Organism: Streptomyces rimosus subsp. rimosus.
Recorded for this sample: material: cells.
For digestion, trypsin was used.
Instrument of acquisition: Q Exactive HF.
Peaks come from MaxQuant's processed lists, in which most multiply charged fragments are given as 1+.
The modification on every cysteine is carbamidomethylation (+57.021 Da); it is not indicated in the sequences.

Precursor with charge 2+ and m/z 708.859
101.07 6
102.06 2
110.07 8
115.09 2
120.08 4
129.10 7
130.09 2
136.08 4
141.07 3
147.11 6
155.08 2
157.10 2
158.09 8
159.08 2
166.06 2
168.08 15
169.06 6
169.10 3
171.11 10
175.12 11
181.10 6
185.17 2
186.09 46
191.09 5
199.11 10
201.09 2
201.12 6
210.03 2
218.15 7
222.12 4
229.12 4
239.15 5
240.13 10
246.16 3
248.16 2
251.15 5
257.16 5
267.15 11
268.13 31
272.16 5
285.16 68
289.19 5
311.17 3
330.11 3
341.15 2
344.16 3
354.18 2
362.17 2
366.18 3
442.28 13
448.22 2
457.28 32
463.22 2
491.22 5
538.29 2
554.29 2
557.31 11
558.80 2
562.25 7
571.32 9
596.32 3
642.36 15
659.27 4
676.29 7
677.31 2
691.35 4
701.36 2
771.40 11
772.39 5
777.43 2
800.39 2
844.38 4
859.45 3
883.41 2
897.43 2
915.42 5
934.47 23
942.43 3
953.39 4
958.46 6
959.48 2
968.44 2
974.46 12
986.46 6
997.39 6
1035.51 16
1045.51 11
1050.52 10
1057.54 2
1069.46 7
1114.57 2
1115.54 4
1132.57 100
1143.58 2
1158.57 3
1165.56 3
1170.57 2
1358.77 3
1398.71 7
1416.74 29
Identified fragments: y1 +K (147.11), y2 +A (218.15), y3 +A (289.19), y5 +PA (457.28), y6 +N (571.32), y7 +A (642.36), y8 +E (771.40), y9 +Y (934.47), y10 +T (1035.51), y11 +P (1132.57), b2 +QG (186.09), b3 +V (285.16), y1-18 (129.10), y1-17 (130.09), y2-17 (201.12), y3-17 (272.16), y11-17 (1115.54), b2-18 (168.08), b2-17 (169.06), b3-18 (267.15), b3-17 (268.13), b9-18 (942.43), a1 (101.07), a2 (158.09), a3 (257.16), internal GV (157.10), internal PA (169.10), internal PT-28 (171.11), internal PT-18 (181.10), internal PT (199.11), internal EA (201.09), internal PAA (240.13), internal PAAA (311.17), internal PTY-18 (344.16), internal ANPA (354.18), internal PTY (362.17), internal PTYE (491.22), internal PTYEA (562.25), internal PTYEAN (676.29), imm E (102.06), imm Y (136.08)
Peptide call: QGVPTYEANPAAAK 0.99
Modified residues: none
Chemical formula: C62H97N17O21
Calculated monoisotopic mass: 1415.7045 Da
Explained intensity: 66%
Bonds covered: 11 of 13
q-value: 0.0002
Precursor neutral mass: 1415.703 Da